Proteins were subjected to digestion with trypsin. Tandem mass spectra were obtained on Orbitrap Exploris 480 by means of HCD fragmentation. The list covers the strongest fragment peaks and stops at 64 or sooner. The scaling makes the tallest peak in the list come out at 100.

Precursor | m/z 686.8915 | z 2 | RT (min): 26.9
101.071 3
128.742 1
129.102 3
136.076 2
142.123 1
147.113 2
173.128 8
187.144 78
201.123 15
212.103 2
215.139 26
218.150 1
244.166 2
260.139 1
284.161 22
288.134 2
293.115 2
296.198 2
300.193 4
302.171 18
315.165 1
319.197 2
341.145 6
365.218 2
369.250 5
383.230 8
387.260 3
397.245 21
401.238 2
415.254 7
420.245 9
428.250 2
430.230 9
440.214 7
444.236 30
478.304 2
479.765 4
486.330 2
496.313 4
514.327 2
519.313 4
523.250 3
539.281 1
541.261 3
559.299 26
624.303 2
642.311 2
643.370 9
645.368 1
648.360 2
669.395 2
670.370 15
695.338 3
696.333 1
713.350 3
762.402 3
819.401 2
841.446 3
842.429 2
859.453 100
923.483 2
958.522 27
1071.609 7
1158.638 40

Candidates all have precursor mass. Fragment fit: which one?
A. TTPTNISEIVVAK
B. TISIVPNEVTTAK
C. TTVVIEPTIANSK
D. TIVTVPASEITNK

Answer: B, TISIVPNEVTTAK. b and y ions with a match: 2 for A, 17 for B, 8 for C and 10 for D.

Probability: 99%
Fragment assignments: 147.113 y1 | 218.150 y2 | 319.197 y3 | 420.245 y4 | 519.313 y5 | 648.360 y6 | 762.402 y7 | 859.453 y8 | 430.230 y8(2+) | 958.522 y9 | 479.765 y9(2+) | 1071.609 y10 | 1158.638 y11 | 215.139 b2 | 302.171 b3 | 415.254 b4 | 514.327 b5 | 129.102 y1-18 | 201.123 y2-17 | 841.446 y8-18 | 842.429 y8-17 | 284.161 b3-18 | 397.245 b4-18 | 496.313 b5-18 | 187.144 a2 | 387.260 a4 | 486.330 a5 | 212.103 int(PN) | 300.193 int(SIV) | 341.145 int(PNE) | 440.214 int(VPNE) | 541.261 int(PNEVT) | 642.311 int(PNEVTT)